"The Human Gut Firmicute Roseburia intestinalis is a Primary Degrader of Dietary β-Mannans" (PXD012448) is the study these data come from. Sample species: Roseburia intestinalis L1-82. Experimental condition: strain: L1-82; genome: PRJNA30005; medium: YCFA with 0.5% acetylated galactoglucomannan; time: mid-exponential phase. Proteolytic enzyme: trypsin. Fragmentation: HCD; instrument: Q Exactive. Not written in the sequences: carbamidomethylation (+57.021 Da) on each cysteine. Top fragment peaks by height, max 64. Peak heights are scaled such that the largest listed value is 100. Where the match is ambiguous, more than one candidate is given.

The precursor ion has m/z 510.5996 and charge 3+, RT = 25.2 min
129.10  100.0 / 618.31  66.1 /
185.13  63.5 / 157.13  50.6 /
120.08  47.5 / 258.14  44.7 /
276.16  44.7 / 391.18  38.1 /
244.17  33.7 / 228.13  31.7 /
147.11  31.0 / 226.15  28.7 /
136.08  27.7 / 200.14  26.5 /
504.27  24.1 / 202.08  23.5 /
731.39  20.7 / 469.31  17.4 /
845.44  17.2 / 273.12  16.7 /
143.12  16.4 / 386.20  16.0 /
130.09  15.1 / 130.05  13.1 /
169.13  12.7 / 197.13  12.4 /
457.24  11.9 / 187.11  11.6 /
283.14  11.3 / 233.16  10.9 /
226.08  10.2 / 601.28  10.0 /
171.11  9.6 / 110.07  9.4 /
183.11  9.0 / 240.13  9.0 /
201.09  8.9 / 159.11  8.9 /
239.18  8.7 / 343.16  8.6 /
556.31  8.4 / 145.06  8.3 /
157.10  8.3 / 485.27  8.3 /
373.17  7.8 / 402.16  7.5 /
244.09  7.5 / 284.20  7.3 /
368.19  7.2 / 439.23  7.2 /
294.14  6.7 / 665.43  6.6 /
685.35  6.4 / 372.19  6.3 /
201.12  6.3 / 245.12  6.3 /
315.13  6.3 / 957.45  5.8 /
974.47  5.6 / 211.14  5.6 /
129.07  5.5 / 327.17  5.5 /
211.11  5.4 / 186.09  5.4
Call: LAVSGGAENINLDEK (prob. 0.99)
PTMs: none; Molecular formula: C64H108N18O25; Theoretical neutral mass: 1528.7733 Da; Mass error: +2.4 ppm; Share of listed intensity explained: 69%; Bond coverage: 11 of 14; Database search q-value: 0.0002; Protein match: Membrane-associated protease 1 (RIL182_02786, C7GEF0); Species: Roseburia intestinalis; Stretches of unproven order: L1-A2, S4-G6
Fragment ions:
129.10  100.0 (y1-H2O) / 618.31  66.1 (y5) /
185.13  63.5 (b2) / 157.13  50.6 (a2) /
120.08  47.5 (n/a) / 258.14  44.7 (y2-H2O) /
276.16  44.7 (y2) / 391.18  38.1 (y3) /
244.17  33.7 (n/a) / 228.13  31.7 (int. NI) /
147.11  31.0 (y1) / 226.15  28.7 (n/a) /
136.08  27.7 (n/a) / 200.14  26.5 (int. NI-CO) /
504.27  24.1 (y4) / 202.08  23.5 (int. SGG) /
731.39  20.7 (y6) / 469.31  17.4 (n/a) /
845.44  17.2 (y7) / 273.12  16.7 (int. SGGA) /
143.12  16.4 (int. AV-CO) / 386.20  16.0 (n/a) /
130.09  15.1 (y1-NH3) / 130.05  13.1 (n/a) /
169.13  12.7 (n/a) / 197.13  12.4 (n/a) /
457.24  11.9 (n/a) / 187.11  11.6 (int. VS) /
283.14  11.3 (n/a) / 233.16  10.9 (n/a) /
226.08  10.2 (int. EN-H2O) / 601.28  10.0 (y5-NH3) /
171.11  9.6 (int. AV) / 110.07  9.4 (n/a) /
183.11  9.0 (n/a) / 240.13  9.0 (n/a) /
201.09  8.9 (int. AE) / 159.11  8.9 (int. VS-CO) /
239.18  8.7 (n/a) / 343.16  8.6 (int. NLD) /
556.31  8.4 (b7) / 145.06  8.3 (int. SG) /
157.10  8.3 (n/a) / 485.27  8.3 (b6) /
373.17  7.8 (y3-H2O) / 402.16  7.5 (n/a) /
244.09  7.5 (int. EN) / 284.20  7.3 (b3) /
368.19  7.2 (n/a) / 439.23  7.2 (n/a) /
294.14  6.7 (n/a) / 665.43  6.6 (n/a) /
685.35  6.4 (b8) / 372.19  6.3 (n/a) /
201.12  6.3 (n/a) / 245.12  6.3 (n/a) /
315.13  6.3 (int. AEN) / 957.45  5.8 (y8-NH3) /
974.47  5.6 (y8) / 211.14  5.6 (n/a) /
129.07  5.5 (int. GA) / 327.17  5.5 (n/a) /
211.11  5.4 (n/a) / 186.09  5.4 (int. GGA)